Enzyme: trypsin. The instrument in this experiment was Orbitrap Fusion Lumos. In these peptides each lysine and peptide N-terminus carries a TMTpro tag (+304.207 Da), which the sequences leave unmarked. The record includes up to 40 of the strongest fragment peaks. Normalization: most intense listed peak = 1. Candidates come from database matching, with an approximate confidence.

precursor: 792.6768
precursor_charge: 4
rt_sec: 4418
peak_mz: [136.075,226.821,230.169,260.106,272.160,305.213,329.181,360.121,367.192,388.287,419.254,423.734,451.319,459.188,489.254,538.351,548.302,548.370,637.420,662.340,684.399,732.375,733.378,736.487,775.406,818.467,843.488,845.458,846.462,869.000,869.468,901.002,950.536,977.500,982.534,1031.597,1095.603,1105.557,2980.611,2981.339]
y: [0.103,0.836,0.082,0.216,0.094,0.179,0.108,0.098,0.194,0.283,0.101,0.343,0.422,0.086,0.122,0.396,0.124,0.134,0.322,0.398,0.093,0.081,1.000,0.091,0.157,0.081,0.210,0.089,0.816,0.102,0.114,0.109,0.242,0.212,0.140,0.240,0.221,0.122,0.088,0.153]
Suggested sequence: NAGDAIMQVYDGTKPM(ox)DVVSK (confidence 0.99)
Modified residues: oxidation on M16
Precursor mass error: -1.4 ppm
Intensity explained: 67%
Bond coverage: 14 of 20
Observed mass: 3166.678 Da
Fragment ions: [(136.075, "imm. Y"), (260.106, "internal-MQ"), (305.213, "tag ion"), (360.121, "internal-PM(ox)D"), (419.254, "b1"), (451.319, "y1"), (459.188, "internal-PM(ox)DV"), (538.351, "y2"), (548.302, "y7 2+"), (637.420, "y3"), (662.340, "b4"), (733.378, "b5"), (736.487, "y4"), (818.467, "a6"), (843.488, "y10 2+"), (846.462, "b6"), (869.000, "y11-CH4SO 2+"), (901.002, "y11 2+"), (950.536, "y12-CH4SO 2+"), (977.500, "b7"), (982.534, "y12 2+"), (1031.597, "y7-CH4SO"), (1095.603, "y7"), (1105.557, "b8")]